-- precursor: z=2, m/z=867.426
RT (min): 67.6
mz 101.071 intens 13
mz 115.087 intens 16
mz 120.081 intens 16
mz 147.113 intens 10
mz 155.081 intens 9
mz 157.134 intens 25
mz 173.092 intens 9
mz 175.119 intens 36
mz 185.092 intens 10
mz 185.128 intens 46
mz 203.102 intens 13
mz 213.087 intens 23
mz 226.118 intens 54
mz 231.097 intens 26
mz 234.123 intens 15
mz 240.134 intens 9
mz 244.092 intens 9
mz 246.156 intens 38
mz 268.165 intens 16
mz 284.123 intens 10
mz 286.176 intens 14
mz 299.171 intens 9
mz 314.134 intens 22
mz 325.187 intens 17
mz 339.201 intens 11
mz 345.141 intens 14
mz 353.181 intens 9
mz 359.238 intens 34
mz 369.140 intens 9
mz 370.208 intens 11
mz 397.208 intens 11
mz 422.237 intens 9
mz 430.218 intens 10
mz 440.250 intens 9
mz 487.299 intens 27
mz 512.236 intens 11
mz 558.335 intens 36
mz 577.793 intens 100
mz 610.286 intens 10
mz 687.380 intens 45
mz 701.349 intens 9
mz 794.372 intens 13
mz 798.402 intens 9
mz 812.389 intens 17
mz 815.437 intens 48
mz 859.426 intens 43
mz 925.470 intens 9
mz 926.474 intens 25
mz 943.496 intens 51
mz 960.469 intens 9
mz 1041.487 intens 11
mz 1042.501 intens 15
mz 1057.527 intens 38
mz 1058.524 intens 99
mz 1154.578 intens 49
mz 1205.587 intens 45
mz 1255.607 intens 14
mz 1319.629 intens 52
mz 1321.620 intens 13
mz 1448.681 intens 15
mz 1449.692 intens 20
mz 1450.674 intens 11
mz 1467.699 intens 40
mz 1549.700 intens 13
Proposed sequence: IATENFDQQEAQLAR (prob. 99%)
Modified residues: none; Elemental formula: C73H116N22O27; Theoretical neutral mass: 1732.8380 Da; Explained intensity: 57%; Cleavages seen: 13 of 14; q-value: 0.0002; Protein: BAR domain-containing protein (D9Q98_004132, A0A9D4TRA4); Position in protein: 194-208; Protein's organism: Chlorella vulgaris
Interpreted peaks:
mz 101.071 intens 13 imm Q
mz 115.087 intens 16 unassigned
mz 120.081 intens 16 imm F
mz 147.113 intens 10 unassigned
mz 155.081 intens 9 internal-AT-H2O
mz 157.134 intens 25 a2
mz 173.092 intens 9 internal-AT
mz 175.119 intens 36 y1
mz 185.092 intens 10 unassigned
mz 185.128 intens 46 b2
mz 203.102 intens 13 internal-TE-CO
mz 213.087 intens 23 internal-TE-H2O
mz 226.118 intens 54 unassigned
mz 231.097 intens 26 internal-TE
mz 234.123 intens 15 unassigned
mz 240.134 intens 9 unassigned
mz 244.092 intens 9 internal-EN
mz 246.156 intens 38 y2
mz 268.165 intens 16 b3-H2O
mz 284.123 intens 10 unassigned
mz 286.176 intens 14 b3
mz 299.171 intens 9 unassigned
mz 314.134 intens 22 unassigned
mz 325.187 intens 17 unassigned
mz 339.201 intens 11 unassigned
mz 345.141 intens 14 internal-TEN
mz 353.181 intens 9 unassigned
mz 359.238 intens 34 y3
mz 369.140 intens 9 unassigned
mz 370.208 intens 11 unassigned
mz 397.208 intens 11 b4-H2O
mz 422.237 intens 9 unassigned
mz 430.218 intens 10 unassigned
mz 440.250 intens 9 unassigned
mz 487.299 intens 27 y4
mz 512.236 intens 11 b5-NH3
mz 558.335 intens 36 y5
mz 577.793 intens 100 unassigned
mz 610.286 intens 10 unassigned
mz 687.380 intens 45 y6
mz 701.349 intens 9 unassigned
mz 794.372 intens 13 unassigned
mz 798.402 intens 9 y7-NH3
mz 812.389 intens 17 unassigned
mz 815.437 intens 48 y7
mz 859.426 intens 43 unassigned
mz 925.470 intens 9 unassigned
mz 926.474 intens 25 y8-NH3
mz 943.496 intens 51 y8
mz 960.469 intens 9 unassigned
mz 1041.487 intens 11 y9-NH3
mz 1042.501 intens 15 unassigned
mz 1057.527 intens 38 unassigned
mz 1058.524 intens 99 y9
mz 1154.578 intens 49 unassigned
mz 1205.587 intens 45 y10
mz 1255.607 intens 14 unassigned
mz 1319.629 intens 52 y11
mz 1321.620 intens 13 unassigned
mz 1448.681 intens 15 y12
mz 1449.692 intens 20 y12 iso1
mz 1450.674 intens 11 unassigned
mz 1467.699 intens 40 unassigned
mz 1549.700 intens 13 unassigned

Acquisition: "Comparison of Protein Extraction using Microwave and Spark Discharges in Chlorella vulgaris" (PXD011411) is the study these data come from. The sample derives from Chlorella vulgaris. Recorded for this sample: material: whole cells; treatment: spark discharge; extract: pellet; time: directly processed. The peptides result from digestion with trypsin. Instrument: Q Exactive, HCD.